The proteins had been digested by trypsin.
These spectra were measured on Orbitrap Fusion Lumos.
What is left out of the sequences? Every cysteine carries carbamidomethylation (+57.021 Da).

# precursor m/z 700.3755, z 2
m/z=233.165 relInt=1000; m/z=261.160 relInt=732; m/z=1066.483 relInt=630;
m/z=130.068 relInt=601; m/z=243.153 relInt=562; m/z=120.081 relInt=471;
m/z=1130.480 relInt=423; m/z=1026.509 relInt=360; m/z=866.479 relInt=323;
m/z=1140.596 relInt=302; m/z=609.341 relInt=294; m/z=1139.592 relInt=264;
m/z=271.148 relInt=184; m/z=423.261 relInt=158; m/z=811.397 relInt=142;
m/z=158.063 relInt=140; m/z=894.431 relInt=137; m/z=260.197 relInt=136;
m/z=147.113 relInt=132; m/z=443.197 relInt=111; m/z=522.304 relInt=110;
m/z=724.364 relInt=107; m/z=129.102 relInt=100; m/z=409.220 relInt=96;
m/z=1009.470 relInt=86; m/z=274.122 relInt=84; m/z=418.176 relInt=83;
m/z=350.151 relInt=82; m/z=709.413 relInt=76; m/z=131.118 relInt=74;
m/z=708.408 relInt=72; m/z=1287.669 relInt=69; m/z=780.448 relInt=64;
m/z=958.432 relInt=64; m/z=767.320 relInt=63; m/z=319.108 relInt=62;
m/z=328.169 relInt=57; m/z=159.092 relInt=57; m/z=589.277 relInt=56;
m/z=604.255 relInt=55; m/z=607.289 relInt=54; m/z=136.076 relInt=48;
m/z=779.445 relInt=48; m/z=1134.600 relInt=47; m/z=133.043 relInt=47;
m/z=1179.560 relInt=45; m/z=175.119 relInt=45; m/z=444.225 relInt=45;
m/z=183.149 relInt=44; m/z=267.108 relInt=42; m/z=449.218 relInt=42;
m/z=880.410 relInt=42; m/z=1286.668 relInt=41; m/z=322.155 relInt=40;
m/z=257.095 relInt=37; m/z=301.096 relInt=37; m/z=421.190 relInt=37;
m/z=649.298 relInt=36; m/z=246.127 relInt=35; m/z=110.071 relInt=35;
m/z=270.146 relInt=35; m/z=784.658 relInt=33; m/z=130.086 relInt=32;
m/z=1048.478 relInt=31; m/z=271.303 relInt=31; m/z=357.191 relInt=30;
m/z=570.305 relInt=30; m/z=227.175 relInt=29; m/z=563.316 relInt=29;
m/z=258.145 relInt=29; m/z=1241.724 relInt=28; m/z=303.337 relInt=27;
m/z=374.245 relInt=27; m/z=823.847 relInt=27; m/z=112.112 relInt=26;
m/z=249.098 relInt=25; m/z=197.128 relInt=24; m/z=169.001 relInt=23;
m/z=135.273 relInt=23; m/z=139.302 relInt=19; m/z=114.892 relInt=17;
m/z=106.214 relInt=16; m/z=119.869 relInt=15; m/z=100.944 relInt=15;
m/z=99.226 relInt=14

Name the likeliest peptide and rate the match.
LFLCSAVWYLK
How sure: confident, 99%

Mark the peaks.
imm(F) 120.08, y(1)-H2O 129.10, y(1)-NH3 130.09, imm(C(cam)) 133.04, imm(Y) 136.08, y(1) 147.11, imm(W) 159.09, a(2) 233.17, b(2)-H2O 243.15, LC-CO internal 246.13, SAV internal 258.15, y(2) 260.20, b(2) 261.16, LC internal 274.12, CSA-H2O internal 301.10, CSA internal 319.11, WY-CO internal 322.16, WY internal 350.15, AVW internal 357.19, b(3) 374.25, CSAV internal 418.18, FLC internal 421.19, y(3) 423.26, SAVW internal 444.23, VWY internal 449.22, y(9)^2 570.31, y(4) 609.34, y(5) 708.41, y(6) 779.45, y(7) 866.48, y(8) 1026.51, y(9) 1139.59, y(9) iso1 1140.60, y(10) 1286.67

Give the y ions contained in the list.
y1, y2, y3, y4, y5, y6, y7, y8, y9 and y10.

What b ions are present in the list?
b2 and b3.